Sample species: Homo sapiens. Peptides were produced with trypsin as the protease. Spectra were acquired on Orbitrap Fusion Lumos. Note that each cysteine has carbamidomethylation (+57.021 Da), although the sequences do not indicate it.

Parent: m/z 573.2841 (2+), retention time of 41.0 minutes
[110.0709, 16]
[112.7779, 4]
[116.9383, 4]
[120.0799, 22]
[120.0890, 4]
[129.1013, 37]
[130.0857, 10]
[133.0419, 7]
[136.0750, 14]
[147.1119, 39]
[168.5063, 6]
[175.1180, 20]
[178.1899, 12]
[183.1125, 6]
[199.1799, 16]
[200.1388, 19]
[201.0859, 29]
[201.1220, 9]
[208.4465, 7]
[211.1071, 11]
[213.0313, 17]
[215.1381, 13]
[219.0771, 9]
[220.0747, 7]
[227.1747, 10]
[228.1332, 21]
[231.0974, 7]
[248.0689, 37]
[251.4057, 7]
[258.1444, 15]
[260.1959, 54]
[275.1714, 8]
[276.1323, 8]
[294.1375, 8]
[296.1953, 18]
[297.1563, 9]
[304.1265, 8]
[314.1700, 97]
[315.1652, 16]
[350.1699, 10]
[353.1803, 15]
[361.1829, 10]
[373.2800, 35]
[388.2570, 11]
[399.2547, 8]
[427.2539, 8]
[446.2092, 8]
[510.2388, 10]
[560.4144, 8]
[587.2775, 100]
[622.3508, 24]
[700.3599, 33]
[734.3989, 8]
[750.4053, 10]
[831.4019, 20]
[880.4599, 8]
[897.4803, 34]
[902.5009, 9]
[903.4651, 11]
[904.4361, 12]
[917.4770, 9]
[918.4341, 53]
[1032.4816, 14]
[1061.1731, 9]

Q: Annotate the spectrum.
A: 175.1180 (y1 +R), 361.1829 (y3 +GE), 587.2775 (y5 +PE), 294.1375 (y5++), 700.3599 (y6 +L), 831.4019 (y7 +M), 918.4341 (y8 +S), 1032.4816 (y9 +N), 228.1332 (b2 +LN), 315.1652 (b3 +S), 446.2092 (b4 +M), 211.1071 (b2-NH3), 297.1563 (b3-H2O), 200.1388 (a2)

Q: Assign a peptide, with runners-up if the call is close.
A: LNSMLPEGER (prob. 99%)

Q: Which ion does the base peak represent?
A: m/z 587.2775: y5, the last 5 residues (PEGER), charge 1+.

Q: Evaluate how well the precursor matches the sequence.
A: Calculation gives m/z 573.2846, hence an error of -0.9 ppm.

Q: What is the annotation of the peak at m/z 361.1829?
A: At m/z 361.1829: y3, corresponding to the last 3 residues (GER), charge 1+.